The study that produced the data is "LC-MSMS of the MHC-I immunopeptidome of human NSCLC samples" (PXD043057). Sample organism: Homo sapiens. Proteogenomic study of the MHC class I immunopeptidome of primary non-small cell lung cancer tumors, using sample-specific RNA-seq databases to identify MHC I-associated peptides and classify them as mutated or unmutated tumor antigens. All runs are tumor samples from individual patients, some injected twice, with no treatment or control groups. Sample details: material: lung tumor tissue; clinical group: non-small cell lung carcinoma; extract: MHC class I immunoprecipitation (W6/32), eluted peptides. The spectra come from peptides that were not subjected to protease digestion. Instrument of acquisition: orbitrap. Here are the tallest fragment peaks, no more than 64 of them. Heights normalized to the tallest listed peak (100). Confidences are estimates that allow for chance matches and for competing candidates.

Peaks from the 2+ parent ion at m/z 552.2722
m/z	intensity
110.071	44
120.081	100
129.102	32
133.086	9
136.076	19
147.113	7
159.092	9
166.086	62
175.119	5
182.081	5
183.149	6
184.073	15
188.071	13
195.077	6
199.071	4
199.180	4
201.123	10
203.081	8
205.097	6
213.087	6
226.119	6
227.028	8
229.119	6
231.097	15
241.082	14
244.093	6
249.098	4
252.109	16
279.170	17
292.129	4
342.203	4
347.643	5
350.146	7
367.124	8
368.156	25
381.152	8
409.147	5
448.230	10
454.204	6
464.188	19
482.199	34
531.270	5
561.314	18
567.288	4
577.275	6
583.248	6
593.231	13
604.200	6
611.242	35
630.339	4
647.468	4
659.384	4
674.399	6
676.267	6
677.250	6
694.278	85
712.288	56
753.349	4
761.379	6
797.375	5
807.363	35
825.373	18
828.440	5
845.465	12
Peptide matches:
1. TEHNETILF, very high, 99%
Mods: none; Molecular formula: C49H74N12O17; Mass error: +0.3 ppm; Cleavages seen: 7 of 8; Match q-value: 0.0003; From protein: Supervillin (SVIL, O95425); Species: Homo sapiens; Neutral mass: 1102.530 Da; Order taken from the database: T1-E2
Annotation: {"166.086": "y1", "279.170": "y2", "231.097": "b2", "368.156": "b3", "482.199": "b4", "611.242": "b5", "712.288": "b6", "825.373": "b7", "213.087": "b2-H2O", "350.146": "b3-H2O", "464.188": "b4-H2O", "593.231": "b5-H2O", "694.278": "b6-H2O", "347.643": "b6-H2O(2+)", "807.363": "b7-H2O", "454.204": "a4", "583.248": "a5", "797.375": "a7", "244.093": "internal NE", "252.109": "internal HN", "381.152": "internal EHN", "110.071": "imm. H", "120.081": "imm. F"}